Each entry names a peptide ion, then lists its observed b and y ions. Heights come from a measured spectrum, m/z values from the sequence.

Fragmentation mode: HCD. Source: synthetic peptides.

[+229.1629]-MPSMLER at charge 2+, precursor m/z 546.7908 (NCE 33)
175.12 100 y1
304.16 3 y2
361.21 79 b1
366.69 2 y6^2+
417.25 2 y3
458.26 3 b2
545.30 16 b3
548.29 9 y4
635.32 4 y5
676.34 42 b4
732.37 73 y6
789.42 22 b5
918.46 24 b6

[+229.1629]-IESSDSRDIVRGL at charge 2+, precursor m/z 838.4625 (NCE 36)
343.25 27 b1
345.22 6 y3
444.29 21 y4
458.27 27 y8^2+
472.30 30 b2
515.79 4 y9^2+
557.38 71 y5
559.33 9 b3
560.28 12 b8^2+
602.82 22 y11^2+
646.36 6 b4
672.40 26 y6
744.40 24 b11^2+
761.39 100 b5
772.92 33 b12^2+
848.42 6 b6
915.54 45 y8
1004.52 8 b7
1119.55 30 b8
1204.63 7 y11

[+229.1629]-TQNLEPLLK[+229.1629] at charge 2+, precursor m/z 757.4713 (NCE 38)
331.22 25 b1
376.28 54 y1
459.28 21 b2
489.36 25 y2
573.32 39 b3
602.44 6 y3
686.40 35 b4
699.50 100 y4
815.45 76 b5
828.54 17 y5
912.50 6 b6
941.62 6 y6
1025.58 16 b7
1055.67 8 y7
1138.67 10 b8
1183.72 4 y8

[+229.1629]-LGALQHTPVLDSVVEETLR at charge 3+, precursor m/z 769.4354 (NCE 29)
175.12 12 y1
288.20 1 y2
343.25 9 b1
389.25 3 y3
400.28 2 b2
425.26 37 b6^2+
471.31 11 b3
475.78 69 b7^2+
518.29 4 y4
524.31 3 b8^2+
573.85 7 b9^2+
584.40 15 b4
630.39 4 b10^2+
647.34 6 y5
678.87 17 y12^2+
687.90 6 b11^2+
712.46 61 b5
729.40 4 y13^2+
731.42 3 b12^2+
746.40 13 y6
845.47 9 y7
849.51 13 b6
932.50 25 y8
950.56 19 b7
959.53 2 b16^2+
1047.53 25 y9
1066.59 4 b18^2+
1160.62 30 y10
1259.68 10 y11
1356.74 100 y12
1457.78 7 y13

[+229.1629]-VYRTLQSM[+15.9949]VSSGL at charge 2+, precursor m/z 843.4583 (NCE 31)
132.10 23 y1
189.12 66 y2
276.16 38 y3
329.24 49 b1
363.19 33 y4
462.26 11 y5
492.30 12 b2
495.80 32 b6^2+
539.32 46 b7^2+
612.83 100 b8^2+
662.37 58 b9^2+
705.88 70 b10^2+
749.40 37 b11^2+
777.91 31 b12^2+
862.53 11 b5
990.59 17 b6
1077.63 9 b7
1194.61 2 y11
1224.66 7 b8
1323.73 4 b9
1357.68 3 y12
1410.76 2 b10

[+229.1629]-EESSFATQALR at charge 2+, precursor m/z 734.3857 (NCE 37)
175.12 100 y1
288.20 12 y2
359.21 35 b1
487.30 7 y4
488.26 34 b2
575.29 19 b3
588.35 9 y5
659.38 13 y6
662.32 60 b4
806.45 12 y7
809.39 71 b5
880.42 68 b6
893.48 20 y8
980.52 47 y9
981.47 42 b7
1109.56 59 y10
1180.57 17 b9

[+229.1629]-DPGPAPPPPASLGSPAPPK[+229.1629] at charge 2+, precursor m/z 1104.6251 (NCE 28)
345.20 52 b1
376.28 18 y1
473.33 2 y2
499.27 7 b3
570.38 100 y3
667.36 85 b5
674.40 6 y12^2+
722.92 4 y13^2+
738.47 25 y5
764.41 18 b6
771.45 75 y14^2+
825.50 5 y6
861.47 5 b7
882.52 11 y7
932.53 82 y18^2+
1082.64 3 y9
1126.61 7 b10
1213.64 4 b11
1250.73 5 y11
1326.73 8 b12
1347.78 14 y12
1383.75 3 b13
1444.84 15 y13
1470.78 8 b14
1541.89 34 y14
1638.87 23 b16
1864.05 5 y18

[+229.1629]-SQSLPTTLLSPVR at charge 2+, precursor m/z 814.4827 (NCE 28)
175.12 36 y1
317.20 31 b1
371.24 11 y3
445.26 29 b2
458.27 13 y4
532.29 28 b3
571.36 8 y5
645.38 91 b4
843.48 8 b6
944.53 10 b7
983.59 100 y9
1057.61 13 b8
1096.67 15 y10
1170.69 21 b9
1183.70 22 y11
1257.73 28 b10
1311.76 17 y12
1453.85 8 b12